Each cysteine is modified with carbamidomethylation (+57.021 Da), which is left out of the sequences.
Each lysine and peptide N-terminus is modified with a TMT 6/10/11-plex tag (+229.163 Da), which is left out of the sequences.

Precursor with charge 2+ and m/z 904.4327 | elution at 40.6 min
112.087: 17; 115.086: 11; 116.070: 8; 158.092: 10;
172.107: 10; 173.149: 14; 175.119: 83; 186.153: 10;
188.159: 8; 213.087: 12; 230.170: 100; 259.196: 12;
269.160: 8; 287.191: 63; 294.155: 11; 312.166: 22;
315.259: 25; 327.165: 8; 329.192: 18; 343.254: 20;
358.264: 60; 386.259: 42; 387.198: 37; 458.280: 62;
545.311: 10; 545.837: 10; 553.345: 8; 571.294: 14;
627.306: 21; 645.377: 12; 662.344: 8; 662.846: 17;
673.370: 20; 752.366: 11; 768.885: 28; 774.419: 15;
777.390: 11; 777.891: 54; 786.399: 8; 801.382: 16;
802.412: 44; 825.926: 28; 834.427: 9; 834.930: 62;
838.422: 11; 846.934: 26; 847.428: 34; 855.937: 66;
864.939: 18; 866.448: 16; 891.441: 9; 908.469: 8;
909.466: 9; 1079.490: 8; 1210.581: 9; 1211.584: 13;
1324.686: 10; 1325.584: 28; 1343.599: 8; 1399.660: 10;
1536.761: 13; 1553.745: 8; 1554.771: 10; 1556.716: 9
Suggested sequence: LDSQEPGRQT[Phospho]PDR, 0.99
Modified residues: phosphorylation on T10; Elemental formula: C68[13C]4H120N22[15N]O29P; Calculated monoisotopic mass: 1806.8464 Da; Precursor error: +2.4 ppm; Matched intensity: 34%; Protein: Uncharacterized protein CXorf38 (CXorf38, Q8TB03); Position in protein: 305-317; Observed mass: 1806.851 Da
Fragment assignments:
* 175.119 = y1
* 387.198 = y3
* 343.254 = b1
* 458.280 = b2
* 545.311 = b3
* 673.370 = b4
* 802.412 = b5
* 158.092 = y1-NH3
* 908.469 = y8-H3PO4
* 662.344 = b10-H3PO4^2
* 315.259 = a1
* 645.377 = a4
* 774.419 = a5
* 112.087 = imm. R-NH3
* 230.170 = cleaved tag
* 909.466 = y8-H3PO4 13C

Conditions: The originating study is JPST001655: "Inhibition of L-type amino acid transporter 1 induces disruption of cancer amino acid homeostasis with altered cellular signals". Biological source: Homo sapiens. The sample: material: biliary tract cancer cells; strain: KKU-100; time: 15 min; extract: Fe(III)-IMAC phosphopeptide enrichment. The digesting enzyme was trypsin. The measurements were made on Q Exactive.